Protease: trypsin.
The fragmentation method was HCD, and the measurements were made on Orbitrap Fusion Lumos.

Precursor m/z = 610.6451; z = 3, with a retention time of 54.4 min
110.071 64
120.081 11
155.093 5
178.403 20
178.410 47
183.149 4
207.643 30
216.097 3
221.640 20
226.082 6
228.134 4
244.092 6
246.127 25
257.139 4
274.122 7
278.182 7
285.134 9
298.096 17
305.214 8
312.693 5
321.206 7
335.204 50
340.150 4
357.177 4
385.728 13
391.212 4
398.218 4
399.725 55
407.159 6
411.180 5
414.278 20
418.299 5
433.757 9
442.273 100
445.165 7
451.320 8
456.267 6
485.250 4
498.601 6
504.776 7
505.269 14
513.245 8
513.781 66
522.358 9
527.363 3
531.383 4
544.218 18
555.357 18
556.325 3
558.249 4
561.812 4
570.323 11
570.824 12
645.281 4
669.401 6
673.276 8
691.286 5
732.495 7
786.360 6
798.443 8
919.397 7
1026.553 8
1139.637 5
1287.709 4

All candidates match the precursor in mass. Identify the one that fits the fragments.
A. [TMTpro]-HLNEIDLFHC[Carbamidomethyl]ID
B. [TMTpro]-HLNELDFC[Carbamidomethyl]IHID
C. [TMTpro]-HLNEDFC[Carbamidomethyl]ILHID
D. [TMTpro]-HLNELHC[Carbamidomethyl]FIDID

Candidate A. b and y ions matched in the spectrum: 17 for A, 12 for B, 8 for C and 10 for D.

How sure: very high
Peak assignments:
m/z 110.071: H immonium
m/z 120.081: F immonium
m/z 216.097: internal NE-CO
m/z 221.640: b(1)^2+
m/z 226.082: internal NE-H2O
m/z 228.134: internal LN
m/z 244.092: internal NE
m/z 246.127: internal C[Carbamidomethyl]I-CO
m/z 257.139: internal FH-CO
m/z 274.122: internal C[Carbamidomethyl]I
m/z 278.182: b(2)^2+
m/z 285.134: internal FH
m/z 298.096: internal HC[Carbamidomethyl]
m/z 305.214: tag ion
m/z 335.204: b(3)^2+
m/z 357.177: internal LNE
m/z 391.212: b(4)-NH3^2+
m/z 398.218: internal LFH
m/z 399.725: b(4)^2+
m/z 407.159: y(3)
m/z 411.180: internal HC[Carbamidomethyl]I
m/z 414.278: a(1)
m/z 442.273: b(1)
m/z 445.165: internal FHC[Carbamidomethyl]
m/z 456.267: b(5)^2+
m/z 504.776: b(6)-H2O^2+
m/z 505.269: b(6)-NH3^2+
m/z 513.245: internal DLFH
m/z 513.781: b(6)^2+
m/z 527.363: a(2)
m/z 544.218: y(4)
m/z 555.357: b(2)
m/z 558.249: internal LFHC[Carbamidomethyl]
m/z 561.812: b(7)-NH3^2+
m/z 570.323: b(7)^2+
m/z 570.824: b(7)^2+ isotope
m/z 669.401: b(3)
m/z 673.276: y(5)-H2O
m/z 691.286: y(5)
m/z 786.360: y(6)-H2O
m/z 798.443: b(4)
m/z 919.397: y(7)
m/z 1026.553: b(6)
m/z 1139.637: b(7)